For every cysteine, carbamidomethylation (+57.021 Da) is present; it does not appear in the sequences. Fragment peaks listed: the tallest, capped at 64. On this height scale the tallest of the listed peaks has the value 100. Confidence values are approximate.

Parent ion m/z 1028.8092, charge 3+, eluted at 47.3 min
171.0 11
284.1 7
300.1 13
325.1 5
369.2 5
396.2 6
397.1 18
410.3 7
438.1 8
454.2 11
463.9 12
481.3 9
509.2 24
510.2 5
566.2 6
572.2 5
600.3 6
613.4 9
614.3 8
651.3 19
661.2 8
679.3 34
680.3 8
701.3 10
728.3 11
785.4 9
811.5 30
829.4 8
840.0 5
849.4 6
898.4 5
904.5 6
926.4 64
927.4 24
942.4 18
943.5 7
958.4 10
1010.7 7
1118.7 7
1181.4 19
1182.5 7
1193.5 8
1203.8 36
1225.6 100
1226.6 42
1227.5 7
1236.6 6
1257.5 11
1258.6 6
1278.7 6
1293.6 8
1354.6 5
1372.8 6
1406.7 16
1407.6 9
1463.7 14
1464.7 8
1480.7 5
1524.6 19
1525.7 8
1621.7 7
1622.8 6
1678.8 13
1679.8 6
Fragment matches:
b2 171.0
b3 284.1
a5 410.3
b5 438.1
y10++ 463.9
b13++ 566.2
y13++ 613.4
a8 651.3
b8 679.3
b8 isotope 680.3
y7 701.3
y17++ 811.5
y9 829.4
y18++ 840.0
b10 849.4
y10 926.4
y10 isotope 927.4
y23++ 1118.7
y25++ 1203.8
y13 1225.6
y13 isotope 1226.6
b14 1278.7
y14 1354.6
y29++ 1372.8
b15 1406.7
b15 isotope 1407.6
b16 1463.7
b16 isotope 1464.7
y16 1524.6
y16 isotope 1525.7
y17 1621.7
y17 isotope 1622.8
y18 1678.8
y18 isotope 1679.8
Call: GLP[Oxidation]GPP[Oxidation]GAP[Oxidation]GPQGFQGPP[Oxidation]GEP[Oxidation]GEPGASGPMGPR
P(correct): 60%
Next best: GLP[Oxidation]GP[Oxidation]PGAP[Oxidation]GPQGFQGPP[Oxidation]GEP[Oxidation]GEPGASGPMGPR, probability 5%

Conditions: The sample comes from Homo sapiens. Experimental condition: material: skeletal muscle biopsy; clinical group: healthy (no neuromuscular disorder); extract: whole tissue protein lysate, tryptic digest. Protease for the digest: trypsin. Instrument = Orbitrap Fusion Lumos; fragmentation = HCD. Expect fragment mass errors of up to 0.5 m/z.